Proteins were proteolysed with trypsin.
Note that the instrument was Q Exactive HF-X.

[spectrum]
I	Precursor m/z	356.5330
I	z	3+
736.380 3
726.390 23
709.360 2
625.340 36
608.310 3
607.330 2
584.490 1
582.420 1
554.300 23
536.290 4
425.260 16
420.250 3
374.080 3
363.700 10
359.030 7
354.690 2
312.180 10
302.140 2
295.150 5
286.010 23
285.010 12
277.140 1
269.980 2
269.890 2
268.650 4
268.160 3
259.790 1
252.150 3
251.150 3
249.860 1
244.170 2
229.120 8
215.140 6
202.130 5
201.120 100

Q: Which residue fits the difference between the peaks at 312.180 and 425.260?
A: The gap equals 113.080 and corresponds to leucine or isoleucine (L/I), which has a residue mass of 113.084.

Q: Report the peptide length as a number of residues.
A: It contains 9 residues.

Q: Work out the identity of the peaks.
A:
312.180: y2 +HR
425.260: y3 +L
554.300: y4 +E
625.340: y5 +A
726.390: y6 +T
363.700: y6++
229.120: b2 +DI
295.150: y2-NH3
536.290: y4-H2O
268.650: y4-H2O++
607.330: y5-H2O
608.310: y5-NH3
709.360: y6-NH3
354.690: y6-H2O++
201.120: a2
215.140: internal LT
251.150: internal LH

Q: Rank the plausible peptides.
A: DILTAELHR
Match confidence: 99%

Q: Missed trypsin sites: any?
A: Missed sites: 0.

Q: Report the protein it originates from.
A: 2-Hydroxyacid oxidase 2 (Hao2, Q07523), residues 322 to 330.

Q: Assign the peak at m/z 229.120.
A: m/z 229.120: b2, the first 2 residues (DI), charge 1+.

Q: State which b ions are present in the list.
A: b2.